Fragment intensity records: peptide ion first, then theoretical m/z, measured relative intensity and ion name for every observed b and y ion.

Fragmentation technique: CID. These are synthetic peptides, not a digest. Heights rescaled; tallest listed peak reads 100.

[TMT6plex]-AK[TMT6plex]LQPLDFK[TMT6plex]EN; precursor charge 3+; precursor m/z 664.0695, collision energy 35
* mz 301.207 abund 2 "b1"
* mz 329.736 abund 4 "b2²⁺"
* mz 386.278 abund 16 "b3²⁺"
* mz 450.308 abund 84 "b4²⁺"
* mz 498.834 abund 6 "b5²⁺"
* mz 546.300 abund 7 "y7²⁺"
* mz 555.376 abund 16 "b6²⁺"
* mz 610.330 abund 1 "y8²⁺"
* mz 612.889 abund 100 "b7²⁺"
* mz 619.361 abund 5 "y3"
* mz 686.424 abund 5 "b8²⁺"
* mz 766.430 abund 28 "y4"
* mz 771.549 abund 4 "b3"
* mz 845.501 abund 4 "y10²⁺"
* mz 865.053 abund 5 "b9²⁺"
* mz 881.457 abund 23 "y5"
* mz 899.608 abund 18 "b4"
* mz 994.541 abund 2 "y6"
* mz 1091.593 abund 27 "y7"
* mz 1224.772 abund 2 "b7"

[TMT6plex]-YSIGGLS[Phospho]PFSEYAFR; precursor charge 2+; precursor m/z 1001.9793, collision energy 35
* mz 322.187 abund 1 "y2"
* mz 393.224 abund 11 "y3"
* mz 480.266 abund 11 "b2"
* mz 556.288 abund 20 "y4"
* mz 592.245 abund 2 "y9²⁺"
* mz 593.350 abund 12 "b3"
* mz 648.787 abund 2 "y10²⁺"
* mz 650.371 abund 10 "b4"
* mz 677.297 abund 2 "y11²⁺"
* mz 685.330 abund 10 "y5"
* mz 705.808 abund 2 "y12²⁺"
* mz 707.393 abund 14 "b5"
* mz 762.350 abund 1 "y13²⁺"
* mz 772.362 abund 19 "y6"
* mz 805.866 abund 3 "y14²⁺"
* mz 820.477 abund 14 "b6"
* mz 919.431 abund 6 "y7"
* mz 987.475 abund 7 "b7"
* mz 1016.484 abund 100 "y8"
* mz 1084.528 abund 2 "b8"
* mz 1183.482 abund 6 "y9"
* mz 1231.596 abund 6 "b9"
* mz 1296.566 abund 5 "y10"
* mz 1318.628 abund 1 "b10"
* mz 1353.588 abund 4 "y11"
* mz 1410.609 abund 8 "y12"
* mz 1447.671 abund 2 "b11"
* mz 1523.693 abund 2 "y13"
* mz 1610.734 abund 5 "b12"
* mz 1681.771 abund 1 "b13"
* mz 1828.840 abund 3 "b14"

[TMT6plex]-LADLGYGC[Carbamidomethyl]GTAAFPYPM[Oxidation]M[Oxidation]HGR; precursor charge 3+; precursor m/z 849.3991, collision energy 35
* mz 343.254 abund 18 "b1"
* mz 380.665 abund 27 "y6²⁺"
* mz 414.291 abund 6 "b2"
* mz 462.197 abund 6 "y7²⁺"
* mz 510.723 abund 18 "y8²⁺"
* mz 516.235 abund 9 "y4"
* mz 529.318 abund 33 "b3"
* mz 584.257 abund 21 "y9²⁺"
* mz 642.402 abund 21 "b4"
* mz 663.270 abund 18 "y5"
* mz 699.424 abund 39 "b5"
* mz 705.818 abund 9 "y12²⁺"
* mz 734.329 abund 30 "y13²⁺"
* mz 760.323 abund 45 "y6"
* mz 814.344 abund 100 "y14²⁺"
* mz 862.487 abund 27 "b6"
* mz 919.509 abund 36 "b7"
* mz 923.386 abund 15 "y7"
* mz 924.387 abund 18 "y16²⁺"
* mz 952.897 abund 9 "y17²⁺"
* mz 1009.440 abund 42 "y18²⁺"
* mz 1020.439 abund 97 "y8"
* mz 1066.953 abund 9 "y19²⁺"
* mz 1079.539 abund 18 "b8"
* mz 1102.472 abund 15 "y20²⁺"
* mz 1136.561 abund 27 "b9"
* mz 1158.028 abund 36 "b19²⁺"
* mz 1167.507 abund 24 "y9"
* mz 1186.539 abund 15 "b20²⁺"
* mz 1237.608 abund 6 "b10"
* mz 1238.545 abund 18 "y10"
* mz 1308.646 abund 6 "b11"
* mz 1309.582 abund 12 "y11"
* mz 1379.683 abund 18 "b12"
* mz 1467.651 abund 6 "y13"
* mz 1526.751 abund 15 "b13"
* mz 1786.867 abund 3 "b15"

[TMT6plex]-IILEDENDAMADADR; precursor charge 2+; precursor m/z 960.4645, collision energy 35
* mz 343.254 abund 27 "b1"
* mz 361.183 abund 42 "y3"
* mz 456.338 abund 37 "b2"
* mz 476.210 abund 5 "y4"
* mz 489.701 abund 20 "y9²⁺"
* mz 547.247 abund 7 "y5"
* mz 569.422 abund 25 "b3"
* mz 676.257 abund 9 "y12²⁺"
* mz 678.288 abund 6 "y6"
* mz 698.465 abund 35 "b4"
* mz 732.799 abund 2 "y13²⁺"
* mz 749.325 abund 100 "y7"
* mz 789.341 abund 10 "y14²⁺"
* mz 813.492 abund 84 "b5"
* mz 864.352 abund 9 "y8"
* mz 942.535 abund 28 "b6"
* mz 978.395 abund 16 "y9"
* mz 1056.578 abund 7 "b7"
* mz 1107.437 abund 64 "y10"
* mz 1171.604 abund 83 "b8"
* mz 1222.464 abund 32 "y11"
* mz 1242.641 abund 17 "b9"
* mz 1351.507 abund 25 "y12"
* mz 1373.682 abund 12 "b10"
* mz 1444.719 abund 10 "b11"
* mz 1464.591 abund 37 "y13"
* mz 1559.746 abund 62 "b12"
* mz 1577.675 abund 46 "y14"
* mz 1630.783 abund 2 "b13"
* mz 1745.810 abund 40 "b14"

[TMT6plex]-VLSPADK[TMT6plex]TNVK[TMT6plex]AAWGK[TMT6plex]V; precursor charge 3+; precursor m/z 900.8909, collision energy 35
* mz 329.239 abund 9 "b1"
* mz 442.323 abund 12 "b2"
* mz 475.344 abund 1 "y2"
* mz 529.355 abund 13 "b3"
* mz 532.366 abund 12 "y3"
* mz 585.368 abund 2 "b7²⁺"
* mz 609.392 abund 8 "y7²⁺"
* mz 635.892 abund 2 "b8²⁺"
* mz 658.926 abund 4 "y8²⁺"
* mz 692.914 abund 8 "b9²⁺"
* mz 697.445 abund 3 "b5"
* mz 715.948 abund 5 "y9²⁺"
* mz 718.445 abund 15 "y4"
* mz 742.448 abund 10 "b10²⁺"
* mz 766.472 abund 4 "y10²⁺"
* mz 789.482 abund 14 "y5"
* mz 812.472 abund 39 "b6"
* mz 860.519 abund 18 "y6"
* mz 921.077 abund 14 "b11²⁺"
* mz 945.101 abund 100 "y11²⁺"
* mz 956.595 abund 16 "b12²⁺"
* mz 992.114 abund 17 "b13²⁺"
* mz 1002.614 abund 8 "y12²⁺"
* mz 1038.133 abund 3 "y13²⁺"
* mz 1085.154 abund 10 "b14²⁺"
* mz 1086.659 abund 37 "y14²⁺"
* mz 1113.664 abund 4 "b15²⁺"
* mz 1130.175 abund 39 "y15²⁺"
* mz 1169.729 abund 2 "b7"
* mz 1186.717 abund 25 "y16²⁺"
* mz 1217.777 abund 8 "y7"
* mz 1270.777 abund 2 "b8"
* mz 1316.845 abund 3 "y8"
* mz 1384.820 abund 3 "b9"
* mz 1430.888 abund 3 "y9"
* mz 1483.888 abund 2 "b10"
* mz 1531.936 abund 3 "y10"

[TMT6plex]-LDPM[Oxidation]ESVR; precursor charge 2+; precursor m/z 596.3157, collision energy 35
* mz 343.254 abund 3 "b1"
* mz 361.219 abund 7 "y3"
* mz 458.281 abund 100 "b2"
* mz 555.334 abund 2 "b3"
* mz 734.350 abund 67 "y6"
* mz 831.412 abund 5 "b5"
* mz 849.377 abund 2 "y7"
* mz 1017.512 abund 3 "b7"

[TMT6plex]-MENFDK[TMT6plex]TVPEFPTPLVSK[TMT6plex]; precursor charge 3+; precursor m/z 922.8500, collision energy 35
* mz 376.276 abund 5 "y1"
* mz 386.760 abund 2 "y5²⁺"
* mz 463.308 abund 10 "y2"
* mz 485.810 abund 2 "y7²⁺"
* mz 490.253 abund 4 "b2"
* mz 559.345 abund 5 "y8²⁺"
* mz 562.376 abund 6 "y3"
* mz 604.296 abund 3 "b3"
* mz 612.328 abund 6 "b6²⁺"
* mz 662.852 abund 36 "b7²⁺"
* mz 672.392 abund 7 "y10²⁺"
* mz 675.460 abund 3 "y4"
* mz 712.386 abund 100 "b8²⁺"
* mz 721.926 abund 1 "y11²⁺"
* mz 751.365 abund 2 "b4"
* mz 760.913 abund 2 "b9²⁺"
* mz 772.513 abund 27 "y5"
* mz 825.434 abund 33 "b10²⁺"
* mz 866.392 abund 29 "b5"
* mz 873.561 abund 17 "y6"
* mz 898.968 abund 24 "b11²⁺"
* mz 947.495 abund 3 "b12²⁺"
* mz 951.079 abund 26 "y13²⁺"
* mz 970.613 abund 37 "y7"
* mz 998.018 abund 8 "b13²⁺"
* mz 1008.593 abund 2 "y14²⁺"
* mz 1046.545 abund 1 "b14²⁺"
* mz 1082.127 abund 1 "y15²⁺"
* mz 1103.087 abund 4 "b15²⁺"
* mz 1117.682 abund 10 "y8"
* mz 1139.148 abund 3 "y16²⁺"
* mz 1152.621 abund 5 "b16²⁺"
* mz 1196.137 abund 2 "b17²⁺"
* mz 1203.670 abund 2 "y17²⁺"
* mz 1246.724 abund 1 "y9"
* mz 1324.697 abund 2 "b7"
* mz 1343.777 abund 51 "y10"
* mz 1423.766 abund 14 "b8"
* mz 1442.846 abund 2 "y11"
* mz 1796.929 abund 2 "b11"

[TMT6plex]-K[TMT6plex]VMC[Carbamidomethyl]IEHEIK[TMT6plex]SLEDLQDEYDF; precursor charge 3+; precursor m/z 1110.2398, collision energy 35
* mz 343.752 abund 2 "b2²⁺"
* mz 444.177 abund 2 "y3"
* mz 489.287 abund 2 "b4²⁺"
* mz 545.829 abund 1 "b5²⁺"
* mz 587.428 abund 4 "b1"
* mz 610.351 abund 8 "b6²⁺"
* mz 678.880 abund 5 "b7²⁺"
* mz 686.497 abund 1 "b2"
* mz 688.246 abund 2 "y5"
* mz 743.402 abund 13 "b8²⁺"
* mz 799.944 abund 6 "b9²⁺"
* mz 816.305 abund 5 "y6"
* mz 817.537 abund 3 "b3"
* mz 865.920 abund 3 "y12²⁺"
* mz 922.462 abund 3 "y13²⁺"
* mz 929.389 abund 3 "y7"
* mz 977.568 abund 4 "b4"
* mz 978.573 abund 21 "b10²⁺"
* mz 986.983 abund 2 "y14²⁺"
* mz 1022.089 abund 7 "b11²⁺"
* mz 1044.416 abund 3 "y8"
* mz 1055.513 abund 100 "y15²⁺"
* mz 1078.631 abund 39 "b12²⁺"
* mz 1090.652 abund 4 "b5"
* mz 1143.152 abund 13 "b13²⁺"
* mz 1173.458 abund 2 "y9"
* mz 1200.665 abund 36 "b14²⁺"
* mz 1219.694 abund 6 "b6"
* mz 1256.591 abund 1 "y18²⁺"
* mz 1257.207 abund 14 "b15²⁺"
* mz 1321.237 abund 5 "b16²⁺"
* mz 1322.111 abund 8 "y19²⁺"
* mz 1356.753 abund 1 "b7"
* mz 1371.646 abund 3 "y20²⁺"
* mz 1373.574 abund 3 "y11"
* mz 1378.750 abund 6 "b17²⁺"
* mz 1443.271 abund 3 "b18²⁺"
* mz 1485.796 abund 1 "b8"
* mz 1598.880 abund 1 "b9"
* mz 1730.832 abund 1 "y12"

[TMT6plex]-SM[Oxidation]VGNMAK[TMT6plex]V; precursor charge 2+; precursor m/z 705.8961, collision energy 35
* mz 317.202 abund 15 "b1"
* mz 464.238 abund 13 "b2"
* mz 474.281 abund 2 "y7²⁺"
* mz 475.344 abund 19 "y2"
* mz 546.381 abund 20 "y3"
* mz 547.799 abund 5 "y8²⁺"
* mz 563.306 abund 18 "b3"
* mz 620.328 abund 5 "b4"
* mz 647.357 abund 100 "b8²⁺"
* mz 677.422 abund 13 "y4"
* mz 734.370 abund 7 "b5"
* mz 791.465 abund 10 "y5"
* mz 848.486 abund 46 "y6"
* mz 865.411 abund 9 "b6"
* mz 936.448 abund 9 "b7"
* mz 947.555 abund 20 "y7"
* mz 1094.590 abund 8 "y8"

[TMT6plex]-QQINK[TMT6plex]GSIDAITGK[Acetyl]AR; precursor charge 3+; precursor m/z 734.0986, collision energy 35
* mz 246.156 abund 1 "y2"
* mz 358.229 abund 11 "b1"
* mz 416.262 abund 2 "y3"
* mz 473.283 abund 7 "y4"
* mz 486.287 abund 12 "b2"
* mz 535.840 abund 18 "b5²⁺"
* mz 564.351 abund 10 "b6²⁺"
* mz 565.812 abund 1 "y11²⁺"
* mz 574.331 abund 13 "y5"
* mz 599.371 abund 14 "b3"
* mz 607.867 abund 28 "b7²⁺"
* mz 664.409 abund 18 "b8²⁺"
* mz 687.415 abund 8 "y6"
* mz 713.414 abund 34 "b4"
* mz 721.922 abund 77 "b9²⁺"
* mz 744.441 abund 7 "y12²⁺"
* mz 757.441 abund 21 "b10²⁺"
* mz 758.452 abund 100 "y7"
* mz 801.462 abund 23 "y13²⁺"
* mz 813.983 abund 15 "b11²⁺"
* mz 858.004 abund 11 "y14²⁺"
* mz 864.506 abund 8 "b12²⁺"
* mz 873.479 abund 19 "y8"
* mz 893.017 abund 7 "b13²⁺"
* mz 922.034 abund 15 "y15²⁺"
* mz 978.070 abund 16 "b14²⁺"
* mz 986.563 abund 24 "y9"
* mz 1013.589 abund 34 "b15²⁺"
* mz 1070.672 abund 1 "b5"
* mz 1073.595 abund 5 "y10"
* mz 1130.616 abund 14 "y11"
* mz 1214.726 abund 1 "b7"

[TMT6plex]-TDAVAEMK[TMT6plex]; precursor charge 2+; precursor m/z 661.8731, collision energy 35
* mz 331.218 abund 13 "b1"
* mz 376.276 abund 35 "y1"
* mz 403.736 abund 2 "y5²⁺"
* mz 446.245 abund 100 "b2"
* mz 507.316 abund 59 "y2"
* mz 517.282 abund 67 "b3"
* mz 616.350 abund 48 "b4"
* mz 636.359 abund 28 "y3"
* mz 687.387 abund 17 "b5"
* mz 707.396 abund 59 "y4"
* mz 806.464 abund 59 "y5"
* mz 816.430 abund 48 "b6"
* mz 877.501 abund 100 "y6"
* mz 947.471 abund 24 "b7"
* mz 992.528 abund 17 "y7"

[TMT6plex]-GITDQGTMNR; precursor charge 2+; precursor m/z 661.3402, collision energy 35
* mz 287.192 abund 6 "b1"
* mz 400.276 abund 6 "b2"
* mz 420.202 abund 1 "y3"
* mz 501.323 abund 4 "b3"
* mz 518.248 abund 2 "y9²⁺"
* mz 578.271 abund 4 "y5"
* mz 616.350 abund 100 "b4"
* mz 706.330 abund 73 "y6"
* mz 744.409 abund 6 "b5"
* mz 801.430 abund 4 "b6"
* mz 821.357 abund 3 "y7"
* mz 902.478 abund 7 "b7"
* mz 922.405 abund 10 "y8"
* mz 1033.519 abund 4 "b8"
* mz 1035.489 abund 2 "y9"
* mz 1147.562 abund 7 "b9"